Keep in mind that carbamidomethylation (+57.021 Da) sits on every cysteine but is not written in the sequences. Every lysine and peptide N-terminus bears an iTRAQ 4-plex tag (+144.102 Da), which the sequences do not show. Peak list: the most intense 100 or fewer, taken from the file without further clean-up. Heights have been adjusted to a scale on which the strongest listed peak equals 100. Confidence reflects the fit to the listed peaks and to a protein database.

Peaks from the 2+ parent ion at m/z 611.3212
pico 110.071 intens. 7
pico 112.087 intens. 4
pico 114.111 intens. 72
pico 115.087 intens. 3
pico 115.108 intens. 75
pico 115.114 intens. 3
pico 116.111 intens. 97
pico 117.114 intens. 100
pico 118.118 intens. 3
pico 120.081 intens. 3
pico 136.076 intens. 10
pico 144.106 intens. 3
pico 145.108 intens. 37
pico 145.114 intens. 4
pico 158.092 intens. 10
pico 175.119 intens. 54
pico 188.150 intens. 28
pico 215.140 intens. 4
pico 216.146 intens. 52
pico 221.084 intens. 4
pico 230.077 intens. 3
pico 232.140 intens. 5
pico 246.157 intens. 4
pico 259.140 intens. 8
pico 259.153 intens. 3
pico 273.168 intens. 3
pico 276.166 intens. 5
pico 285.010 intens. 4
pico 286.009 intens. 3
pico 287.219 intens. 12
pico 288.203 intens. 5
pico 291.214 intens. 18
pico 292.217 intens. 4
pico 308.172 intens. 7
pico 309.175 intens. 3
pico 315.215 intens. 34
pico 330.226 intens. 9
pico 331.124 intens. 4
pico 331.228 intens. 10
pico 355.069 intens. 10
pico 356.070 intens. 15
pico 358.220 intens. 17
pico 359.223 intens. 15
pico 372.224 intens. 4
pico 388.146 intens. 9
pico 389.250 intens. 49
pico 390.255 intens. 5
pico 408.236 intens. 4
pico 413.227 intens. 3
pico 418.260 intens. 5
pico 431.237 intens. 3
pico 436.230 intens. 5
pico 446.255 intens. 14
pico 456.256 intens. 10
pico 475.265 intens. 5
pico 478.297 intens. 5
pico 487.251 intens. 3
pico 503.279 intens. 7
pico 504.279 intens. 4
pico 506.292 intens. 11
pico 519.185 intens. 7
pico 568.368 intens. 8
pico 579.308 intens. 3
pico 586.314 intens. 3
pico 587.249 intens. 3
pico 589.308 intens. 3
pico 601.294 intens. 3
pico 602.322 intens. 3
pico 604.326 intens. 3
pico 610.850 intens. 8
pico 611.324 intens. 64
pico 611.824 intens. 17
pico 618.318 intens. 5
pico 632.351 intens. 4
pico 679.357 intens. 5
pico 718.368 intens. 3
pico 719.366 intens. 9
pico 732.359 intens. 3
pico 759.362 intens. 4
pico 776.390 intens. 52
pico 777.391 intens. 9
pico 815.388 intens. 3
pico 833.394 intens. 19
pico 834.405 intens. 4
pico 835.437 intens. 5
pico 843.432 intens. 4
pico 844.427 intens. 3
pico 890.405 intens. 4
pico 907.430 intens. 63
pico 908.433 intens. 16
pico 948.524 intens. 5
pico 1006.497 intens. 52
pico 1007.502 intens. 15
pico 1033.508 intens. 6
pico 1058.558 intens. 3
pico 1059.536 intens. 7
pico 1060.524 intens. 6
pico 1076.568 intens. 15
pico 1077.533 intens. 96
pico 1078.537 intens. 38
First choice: AVMGTNDLTR [99%]
PTMs: only the fixed ones
Chemical formula: C47[13C]3H88N15[15N]O17S
Theoretical neutral mass: 1220.6305 Da
Matched intensity: 70%
Bonds covered: 9 of 9
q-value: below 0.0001
From protein: Transmembrane protease serine 12 (Tmprss12, Q3V0Q7)
Residues: 123-132
Species: Mus musculus
Measured neutral mass: 1220.628 Da
Peak assignments: imm R-NH3 at 112.09; reporter at 114.11; reporter at 115.11; reporter at 115.11; reporter at 116.11; reporter at 117.11; reporter M+1 at 118.12; whole tag at 145.11; y1-NH3 at 158.09; y1 at 175.12; a1 at 188.15; internal LT at 215.14; b1 at 216.15; internal ND at 230.08; y2-NH3 at 259.14; y2 at 276.17; a2 at 287.22; b2 at 315.22; internal TND at 331.12; y3-NH3 at 372.22; internal GTND at 388.15; y3 at 389.25; y3 M+1 at 390.26; a3 at 418.26; b3 at 446.26; y4-NH3 at 487.25; b4 at 503.28; b4 M+1 at 504.28; b5-H2O at 586.31; y5-NH3 at 601.29; precursor-H2O^2 at 602.32; b5 at 604.33; precursor^2 at 611.32; precursor^2 M+1 at 611.82; y5 at 618.32; b6 at 718.37; y6 at 719.37; y7-NH3 at 759.36; y7 at 776.39; y7 M+1 at 777.39; b7-H2O at 815.39; b7 at 833.39; y8-NH3 at 890.41; y8 at 907.43; y8 M+1 at 908.43; y9 at 1006.50; y9 M+1 at 1007.50

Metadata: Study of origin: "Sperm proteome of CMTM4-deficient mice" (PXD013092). Organism: Mus musculus. Experimental condition: material: sperm; itraq mix: Cmtm4 knockout and wild type. Protease for the digest: trypsin. The experiment used Q Exactive as its mass spectrometer.